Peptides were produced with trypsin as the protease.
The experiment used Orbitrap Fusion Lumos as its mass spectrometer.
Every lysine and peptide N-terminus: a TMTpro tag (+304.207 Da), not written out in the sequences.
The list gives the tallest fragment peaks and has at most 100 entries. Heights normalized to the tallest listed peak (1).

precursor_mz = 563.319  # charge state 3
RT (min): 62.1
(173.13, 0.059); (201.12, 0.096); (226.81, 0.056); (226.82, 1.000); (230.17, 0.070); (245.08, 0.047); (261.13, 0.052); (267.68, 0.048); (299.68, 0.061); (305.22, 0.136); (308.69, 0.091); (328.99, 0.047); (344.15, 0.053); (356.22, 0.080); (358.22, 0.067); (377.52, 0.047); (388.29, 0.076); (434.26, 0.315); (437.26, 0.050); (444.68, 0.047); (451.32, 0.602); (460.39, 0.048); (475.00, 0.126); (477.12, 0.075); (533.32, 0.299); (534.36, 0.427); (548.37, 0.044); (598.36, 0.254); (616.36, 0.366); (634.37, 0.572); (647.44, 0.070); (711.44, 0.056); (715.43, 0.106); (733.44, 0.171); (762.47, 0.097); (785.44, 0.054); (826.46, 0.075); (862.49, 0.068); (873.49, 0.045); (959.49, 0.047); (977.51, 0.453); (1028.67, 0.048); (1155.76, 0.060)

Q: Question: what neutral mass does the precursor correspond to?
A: 1686.935 Da, obtained as 3 × (m/z − 1.00728).

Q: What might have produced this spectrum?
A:
  EVTVEDLM(+15.99)K (high, 99%)

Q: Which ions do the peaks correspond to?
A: y_1 = 451.32; y_2 = 598.36; y_2++ = 299.68; y_3 = 711.44; y_3++ = 356.22; y_4 = 826.46; b_1 = 434.26; b_2 = 533.32; b_3 = 634.37; b_4 = 733.44; b_5 = 862.49; b_6 = 977.51; y_2-CH4SO = 534.36; y_2-CH4SO++ = 267.68; y_3-CH4SO = 647.44; y_4-CH4SO = 762.47; b_3-H2O = 616.36; b_4-H2O = 715.43; b_6-H2O = 959.49; internal VT-CO = 173.13; internal VT = 201.12; internal ED = 245.08; internal LM(+15.99) = 261.13; internal VED = 344.15; cleaved tag = 305.22

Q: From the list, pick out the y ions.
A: y1, y2, y3 and y4.

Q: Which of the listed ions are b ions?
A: b1, b2, b3, b4, b5 and b6.